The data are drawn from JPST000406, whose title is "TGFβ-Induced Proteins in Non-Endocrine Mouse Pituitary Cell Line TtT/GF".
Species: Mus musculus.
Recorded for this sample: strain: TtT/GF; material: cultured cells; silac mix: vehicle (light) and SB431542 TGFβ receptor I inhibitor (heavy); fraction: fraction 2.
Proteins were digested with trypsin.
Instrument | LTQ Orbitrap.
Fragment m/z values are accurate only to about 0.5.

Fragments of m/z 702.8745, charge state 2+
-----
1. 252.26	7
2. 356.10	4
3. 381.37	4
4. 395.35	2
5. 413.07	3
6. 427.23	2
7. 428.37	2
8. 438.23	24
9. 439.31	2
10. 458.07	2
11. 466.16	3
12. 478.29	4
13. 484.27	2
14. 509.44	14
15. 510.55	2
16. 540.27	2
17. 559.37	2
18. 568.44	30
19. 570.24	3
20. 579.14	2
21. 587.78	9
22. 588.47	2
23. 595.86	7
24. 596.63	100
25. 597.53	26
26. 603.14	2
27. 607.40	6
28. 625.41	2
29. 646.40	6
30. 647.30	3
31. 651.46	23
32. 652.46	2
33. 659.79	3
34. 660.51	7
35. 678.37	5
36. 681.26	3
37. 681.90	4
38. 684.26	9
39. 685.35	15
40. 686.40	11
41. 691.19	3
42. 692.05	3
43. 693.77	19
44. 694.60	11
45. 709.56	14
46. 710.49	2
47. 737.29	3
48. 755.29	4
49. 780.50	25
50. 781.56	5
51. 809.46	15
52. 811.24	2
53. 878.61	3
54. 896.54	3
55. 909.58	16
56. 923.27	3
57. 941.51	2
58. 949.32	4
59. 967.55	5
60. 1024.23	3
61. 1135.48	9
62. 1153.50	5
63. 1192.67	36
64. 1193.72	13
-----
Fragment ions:
381.37 y3
438.23 y4
509.44 y5
596.63 y6
709.56 y7
780.50 y8
909.58 y9
568.44 y11^2
1192.67 y12
625.41 b6
809.46 b8
896.54 b9
967.55 b10
1153.50 b12
478.29 b5-H2O
607.40 b6-H2O
678.37 b7-H2O
878.61 b9-H2O
1135.48 y11 or b12-H2O
693.77 precursor-H2O^2
439.31 y4 M+1
510.55 y5 M+1
597.53 y6 M+1
710.49 y7 M+1
1193.72 y12 M+1
Candidate peptides:
* LVGPEEALSAGEAR[Label:13C(6)] (99%)
Error: -0.5 ppm
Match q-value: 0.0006
From protein: Multifunctional procollagen lysine hydroxylase and glycosyltransferase LH3 (Plod3, Q9R0E1)
Location: 362-375
Order taken from the database: L1-V2, P4-E5, A13-R14